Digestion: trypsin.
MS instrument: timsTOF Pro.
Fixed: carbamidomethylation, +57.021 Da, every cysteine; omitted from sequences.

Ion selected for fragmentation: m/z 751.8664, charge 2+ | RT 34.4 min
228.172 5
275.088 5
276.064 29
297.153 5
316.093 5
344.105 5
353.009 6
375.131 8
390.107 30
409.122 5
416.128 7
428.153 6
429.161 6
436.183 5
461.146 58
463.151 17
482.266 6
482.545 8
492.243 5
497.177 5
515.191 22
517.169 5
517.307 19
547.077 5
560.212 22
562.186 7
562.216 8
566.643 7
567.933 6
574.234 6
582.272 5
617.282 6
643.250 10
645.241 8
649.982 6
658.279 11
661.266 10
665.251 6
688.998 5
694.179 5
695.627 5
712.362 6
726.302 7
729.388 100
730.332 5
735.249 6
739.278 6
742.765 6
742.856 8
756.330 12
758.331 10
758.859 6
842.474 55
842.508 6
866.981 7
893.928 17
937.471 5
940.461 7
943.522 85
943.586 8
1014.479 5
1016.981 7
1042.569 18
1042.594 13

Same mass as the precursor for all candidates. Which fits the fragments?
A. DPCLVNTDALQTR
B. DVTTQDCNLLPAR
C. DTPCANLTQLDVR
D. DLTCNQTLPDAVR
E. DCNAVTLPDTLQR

Candidate E, DCNAVTLPDTLQR.

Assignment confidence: 0.99
Interpreted peaks:
729.388,y6
943.522,y8
461.146,b4
842.474,y7
390.107,b3
276.064,b2
560.212,b5
517.307,y4
1042.594,y9
756.330,b7-H2O
643.250,b6-H2O
661.266,b6
742.856,p-H2O++
712.362,y6-NH3